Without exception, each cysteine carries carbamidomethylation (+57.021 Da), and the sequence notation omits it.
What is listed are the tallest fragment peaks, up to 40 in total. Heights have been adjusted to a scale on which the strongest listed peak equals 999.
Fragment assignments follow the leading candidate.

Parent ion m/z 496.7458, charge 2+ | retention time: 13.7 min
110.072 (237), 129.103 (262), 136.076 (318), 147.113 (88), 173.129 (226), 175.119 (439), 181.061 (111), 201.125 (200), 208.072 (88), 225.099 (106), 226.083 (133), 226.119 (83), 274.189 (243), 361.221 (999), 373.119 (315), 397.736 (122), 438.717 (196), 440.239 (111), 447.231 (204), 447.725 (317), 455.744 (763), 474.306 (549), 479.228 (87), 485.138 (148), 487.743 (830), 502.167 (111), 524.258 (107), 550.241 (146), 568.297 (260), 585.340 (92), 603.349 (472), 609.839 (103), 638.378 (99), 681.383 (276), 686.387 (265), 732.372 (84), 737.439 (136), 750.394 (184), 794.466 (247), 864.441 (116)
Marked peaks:
int. LS-CO 173.13
y1 175.12
int. LS 201.13
b2-H2O 225.10
b2-NH3 226.08
y2 274.19
y3 361.22
b3-NH3 373.12
y4 474.31
prec-H2O^2 487.74
b4-NH3 502.17
y5-H2O 585.34
y5 603.35
y6-CH4SO 686.39
y6-H2O 732.37
Candidate sequences:
#1 QNM(ox)ELSVR 99%
Modifications: oxidation on M3
Elemental formula: C39H69N13O15S
Calculated mass: 991.4757 Da
Share of listed intensity explained: 51%
Cleavages seen: 5 of 7
Source protein: Progesterone-induced-blocking factor 1 (PIBF1, Q8WXW3)
Protein positions: 326-333

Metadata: The sample was obtained from Homo sapiens. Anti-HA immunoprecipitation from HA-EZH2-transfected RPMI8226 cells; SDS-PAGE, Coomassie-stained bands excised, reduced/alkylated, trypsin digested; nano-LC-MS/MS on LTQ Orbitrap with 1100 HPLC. Recorded for this sample: strain: RPMI8226; material: myeloma cell line immunoprecipitate; genotype: transfected with HA-EZH2 plasmid; treatment: anti-HA immunoprecipitation (bait HA-EZH2); extract: anti-HA immunoprecipitate, SDS-PAGE gel band, trypsin digest. The digesting enzyme was trypsin. Spectra were acquired by HCD fragmentation; the instrument was LTQ Orbitrap.